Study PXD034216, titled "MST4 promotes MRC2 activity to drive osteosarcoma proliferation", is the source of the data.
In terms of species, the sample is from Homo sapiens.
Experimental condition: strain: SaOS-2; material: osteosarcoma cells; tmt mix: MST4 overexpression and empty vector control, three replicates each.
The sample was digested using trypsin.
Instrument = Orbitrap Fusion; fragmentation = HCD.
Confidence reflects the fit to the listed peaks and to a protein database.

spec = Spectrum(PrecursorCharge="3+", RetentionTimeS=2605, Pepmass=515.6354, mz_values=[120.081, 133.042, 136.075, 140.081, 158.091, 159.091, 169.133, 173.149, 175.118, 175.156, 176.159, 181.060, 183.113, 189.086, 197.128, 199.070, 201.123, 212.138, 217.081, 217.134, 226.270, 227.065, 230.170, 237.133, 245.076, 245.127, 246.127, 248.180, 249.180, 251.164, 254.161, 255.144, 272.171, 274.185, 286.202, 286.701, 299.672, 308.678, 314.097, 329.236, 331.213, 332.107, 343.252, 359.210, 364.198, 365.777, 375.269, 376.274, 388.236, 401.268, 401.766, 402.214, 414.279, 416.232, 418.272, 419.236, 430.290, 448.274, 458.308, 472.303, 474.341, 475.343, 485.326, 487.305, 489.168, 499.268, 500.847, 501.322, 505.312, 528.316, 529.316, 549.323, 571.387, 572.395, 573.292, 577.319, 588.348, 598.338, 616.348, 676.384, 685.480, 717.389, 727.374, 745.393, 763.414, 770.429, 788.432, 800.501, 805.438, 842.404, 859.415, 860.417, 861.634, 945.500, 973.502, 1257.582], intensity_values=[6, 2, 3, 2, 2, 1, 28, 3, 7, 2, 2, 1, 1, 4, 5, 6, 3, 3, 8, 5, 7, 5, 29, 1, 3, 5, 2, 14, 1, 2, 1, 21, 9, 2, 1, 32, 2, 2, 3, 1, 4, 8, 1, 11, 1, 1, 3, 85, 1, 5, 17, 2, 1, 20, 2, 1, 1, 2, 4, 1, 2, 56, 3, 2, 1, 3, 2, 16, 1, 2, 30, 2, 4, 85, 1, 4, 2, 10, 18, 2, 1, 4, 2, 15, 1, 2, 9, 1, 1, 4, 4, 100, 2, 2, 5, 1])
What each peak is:
* 169.133 = int(PV-CO)
* 183.113 = int(IS-H2O)
* 189.086 = int(SE-CO)
* 197.128 = int(PV)
* 199.070 = int(SE-H2O)
* 201.123 = int(IS)
* 217.081 = int(SE)
* 227.065 = int(ED-H2O)
* 230.170 = whole tag
* 245.076 = int(ED)
* 286.701 = y3^2
* 314.097 = int(SED-H2O)
* 331.213 = a1
* 332.107 = int(SED)
* 359.210 = b1
* 376.274 = y1
* 388.236 = a2
* 416.232 = b2
* 475.343 = y2
* 501.322 = a3
* 529.316 = b3
* 572.395 = y3
* 598.338 = b4-H2O
* 616.348 = b4
* 685.480 = y4
* 727.374 = b5-H2O
* 745.393 = b5
* 800.501 = y5
* 842.404 = b6-H2O
* 860.417 = b6
* 945.500 = a7
* 973.502 = b7
Match: [+229.1629]-EGISEDLPVK[+229.1629]
Certainty: high
Formula: C63[13C]8H119N13[15N]2O22
Monoisotopic mass: 1543.8863 Da
Precursor error: -1.3 ppm
Species: Homo sapiens
Residues whose order the peaks leave open: none